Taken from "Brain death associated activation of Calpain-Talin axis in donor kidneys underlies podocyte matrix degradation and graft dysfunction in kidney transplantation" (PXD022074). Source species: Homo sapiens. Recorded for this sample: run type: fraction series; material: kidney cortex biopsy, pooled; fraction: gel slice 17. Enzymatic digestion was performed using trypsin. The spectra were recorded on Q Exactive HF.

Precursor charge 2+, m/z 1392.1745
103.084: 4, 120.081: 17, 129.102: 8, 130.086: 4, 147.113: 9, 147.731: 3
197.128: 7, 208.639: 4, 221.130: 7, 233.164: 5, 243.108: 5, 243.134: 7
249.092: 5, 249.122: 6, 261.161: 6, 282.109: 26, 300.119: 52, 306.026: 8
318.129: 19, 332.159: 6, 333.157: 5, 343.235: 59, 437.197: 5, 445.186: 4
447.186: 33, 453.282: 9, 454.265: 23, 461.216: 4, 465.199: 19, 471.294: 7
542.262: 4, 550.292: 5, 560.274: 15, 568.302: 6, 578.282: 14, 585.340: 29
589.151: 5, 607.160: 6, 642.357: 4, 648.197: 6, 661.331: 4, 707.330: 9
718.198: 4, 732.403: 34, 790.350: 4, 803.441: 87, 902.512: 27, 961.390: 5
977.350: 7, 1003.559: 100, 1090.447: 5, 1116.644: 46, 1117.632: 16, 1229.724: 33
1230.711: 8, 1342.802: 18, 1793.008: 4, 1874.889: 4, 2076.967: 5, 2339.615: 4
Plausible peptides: {"DTTFLESDC(cam)DEQLLITVAFNQPVK": "99%"}
PTMs: carbamidomethylation on C9; Molecular formula: C122H191N29O43S; Calculated monoisotopic mass: 2782.3371 Da; Precursor error: -1.0 ppm; Share of listed intensity explained: 82%; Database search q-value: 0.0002; Protein match: Thioredoxin-like protein 1 (TXNL1, O43396); Residues: 153-176; Organism: Homo sapiens
Fragment matches:
- y9+, 1003.559
- y7+, 803.441
- y3+, 343.235
- b3-H2O+, 300.119
- y10+, 1116.644
- y6+, 732.403
- y11+, 1229.724
- b4-H2O+, 447.186
- y5+, 585.340
- y8+, 902.512
- y4-NH3+, 454.265
- b3+, 318.129
- b4+, 465.199
- y12+, 1342.802
- imm(F), 120.081
- b5-H2O+, 560.274
- b5+, 578.282
- y4-H2O+, 453.282
- y1+, 147.113
- b6+, 707.330
- y1-H2O+, 129.102
- PV internal, 197.128
- LE internal, 243.134
- TF-CO internal, 221.130
- y4+, 471.294
- FL internal, 261.161
- TF internal, 249.122
- y5-NH3+, 568.302
- FL-CO internal, 233.164
- NQ internal, 243.108
- AFN internal, 333.157
- AFNQ internal, 461.216
- y1-NH3+, 130.086